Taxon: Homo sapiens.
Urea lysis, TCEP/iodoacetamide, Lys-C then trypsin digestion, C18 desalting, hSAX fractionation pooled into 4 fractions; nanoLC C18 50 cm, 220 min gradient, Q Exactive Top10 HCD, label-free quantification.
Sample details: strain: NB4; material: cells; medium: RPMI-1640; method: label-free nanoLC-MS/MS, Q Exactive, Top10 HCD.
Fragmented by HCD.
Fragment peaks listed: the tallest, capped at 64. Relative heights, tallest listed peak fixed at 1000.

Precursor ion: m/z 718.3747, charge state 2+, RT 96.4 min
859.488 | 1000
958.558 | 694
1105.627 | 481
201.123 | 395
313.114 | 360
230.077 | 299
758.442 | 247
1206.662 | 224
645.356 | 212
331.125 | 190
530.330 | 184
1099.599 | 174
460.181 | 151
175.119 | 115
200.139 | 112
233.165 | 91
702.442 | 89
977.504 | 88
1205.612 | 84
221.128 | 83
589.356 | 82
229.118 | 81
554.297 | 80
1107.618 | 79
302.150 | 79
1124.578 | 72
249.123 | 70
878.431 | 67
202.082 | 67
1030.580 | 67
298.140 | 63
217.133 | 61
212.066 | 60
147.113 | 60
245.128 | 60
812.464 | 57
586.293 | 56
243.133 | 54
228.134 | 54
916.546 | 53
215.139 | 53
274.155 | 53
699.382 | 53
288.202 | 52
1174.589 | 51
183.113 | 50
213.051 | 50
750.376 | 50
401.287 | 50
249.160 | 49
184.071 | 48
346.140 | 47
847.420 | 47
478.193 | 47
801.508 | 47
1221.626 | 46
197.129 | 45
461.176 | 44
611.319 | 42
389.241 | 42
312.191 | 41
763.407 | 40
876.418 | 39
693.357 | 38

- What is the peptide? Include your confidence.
  NDTFVTLDEILR
Posterior probability: 0.99

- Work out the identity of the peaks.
  859.49 -> y7; 958.56 -> y8; 1105.63 -> y9; 201.12 -> VT internal; 313.11 -> b3-H2O; 230.08 -> b2; 758.44 -> y6; 1206.66 -> y10; 645.36 -> y5; 331.13 -> b3; 530.33 -> y4; 460.18 -> b4-H2O; 175.12 -> y1; 221.13 -> TF-CO internal; 229.12 -> LD internal; 249.12 -> TF internal; 202.08 -> a2; 212.07 -> b2-H2O; 243.13 -> EI internal; 215.14 -> TL internal; 288.20 -> y2; 183.11 -> VT-H2O internal; 213.05 -> b2-NH3; 401.29 -> y3; 478.19 -> b4; 197.13 -> TL-H2O internal

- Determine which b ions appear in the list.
  b2, b3 and b4.

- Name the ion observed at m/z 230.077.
  For m/z 230.077, the assignment is b2: the first 2 residues (ND), charge 1+.